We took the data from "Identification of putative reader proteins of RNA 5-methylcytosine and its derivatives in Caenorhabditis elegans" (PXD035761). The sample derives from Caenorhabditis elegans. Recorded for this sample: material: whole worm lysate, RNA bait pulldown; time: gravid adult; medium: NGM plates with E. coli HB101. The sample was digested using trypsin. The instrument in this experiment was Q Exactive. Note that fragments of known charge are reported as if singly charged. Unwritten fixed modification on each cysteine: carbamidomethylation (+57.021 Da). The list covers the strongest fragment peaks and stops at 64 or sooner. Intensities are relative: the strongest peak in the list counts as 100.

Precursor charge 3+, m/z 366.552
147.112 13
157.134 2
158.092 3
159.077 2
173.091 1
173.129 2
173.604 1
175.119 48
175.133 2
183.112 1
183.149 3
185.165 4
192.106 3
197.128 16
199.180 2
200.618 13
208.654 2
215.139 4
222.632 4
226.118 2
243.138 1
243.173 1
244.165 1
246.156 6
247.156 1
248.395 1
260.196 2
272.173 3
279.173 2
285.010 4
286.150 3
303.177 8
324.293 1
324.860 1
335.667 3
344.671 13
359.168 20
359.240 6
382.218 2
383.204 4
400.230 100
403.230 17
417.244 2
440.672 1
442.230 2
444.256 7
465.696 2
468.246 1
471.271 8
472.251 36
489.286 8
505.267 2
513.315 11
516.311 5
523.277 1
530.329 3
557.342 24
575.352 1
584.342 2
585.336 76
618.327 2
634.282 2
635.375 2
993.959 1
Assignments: 175.119 = y1 +R, 303.177 = y2 +Q, 400.230 = y3 +P, 200.618 = y3++, 513.315 = y4 +I, 359.168 = b3 +SRD, 472.251 = b4 +I, 585.336 = b5 +I, 158.092 = y1-NH3, 286.150 = y2-NH3, 382.218 = y3-H2O, 383.204 = y3-NH3, 192.106 = y3-NH3++, 444.256 = a4, 557.342 = a5, 226.118 = PQ internal
Putative peptide: SRDIIIPQR
Confidence: very high, 99%
Alternatives: none found
Modified residues: none | Calculated monoisotopic mass: 1096.6353 Da | Explained intensity: 68% | Backbone bonds with an ion: 6 of 8 | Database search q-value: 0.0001